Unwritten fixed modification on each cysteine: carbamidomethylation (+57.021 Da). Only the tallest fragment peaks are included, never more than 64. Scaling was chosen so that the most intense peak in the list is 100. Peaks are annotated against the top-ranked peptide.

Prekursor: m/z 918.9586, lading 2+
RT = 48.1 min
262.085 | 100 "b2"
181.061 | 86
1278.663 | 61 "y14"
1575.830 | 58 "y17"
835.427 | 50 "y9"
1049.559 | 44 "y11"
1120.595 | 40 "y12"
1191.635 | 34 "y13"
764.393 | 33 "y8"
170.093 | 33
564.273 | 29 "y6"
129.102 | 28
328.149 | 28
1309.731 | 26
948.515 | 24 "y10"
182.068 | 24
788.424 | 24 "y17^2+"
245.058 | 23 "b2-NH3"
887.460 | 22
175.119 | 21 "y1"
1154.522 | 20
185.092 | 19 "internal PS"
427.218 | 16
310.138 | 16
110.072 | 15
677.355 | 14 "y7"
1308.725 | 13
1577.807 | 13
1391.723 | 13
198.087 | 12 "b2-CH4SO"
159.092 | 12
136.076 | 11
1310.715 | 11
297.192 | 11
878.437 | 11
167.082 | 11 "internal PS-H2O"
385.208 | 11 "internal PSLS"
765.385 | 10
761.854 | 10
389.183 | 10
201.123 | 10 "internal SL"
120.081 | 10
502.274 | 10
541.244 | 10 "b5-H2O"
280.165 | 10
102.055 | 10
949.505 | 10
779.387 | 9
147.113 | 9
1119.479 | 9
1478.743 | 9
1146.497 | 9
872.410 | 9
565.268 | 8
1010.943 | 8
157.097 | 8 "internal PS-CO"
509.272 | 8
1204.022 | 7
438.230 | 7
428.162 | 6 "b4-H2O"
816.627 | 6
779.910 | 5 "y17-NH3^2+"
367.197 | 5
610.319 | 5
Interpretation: NM[Oxidation]PSLSAATLASLGGTSSR
Probability correct: 99%
PTMs: oxidation on M2
Calculated monoisotopic mass: 1835.9047 Da
Error: -1.1 ppm
Bonds covered: 11 of 18
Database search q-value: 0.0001
Protein's organism: Mus musculus
Order not shown by the fragments: N1-M2, P3-L5, G14-S18

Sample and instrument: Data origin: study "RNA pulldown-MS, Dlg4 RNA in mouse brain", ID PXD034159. In terms of species, the sample is from Mus musculus. Sample details: material: brain lysate; extract: RNA pulldown eluate (biotin elution). Digestion was done with trypsin. MS/MS acquired on Q Exactive HF.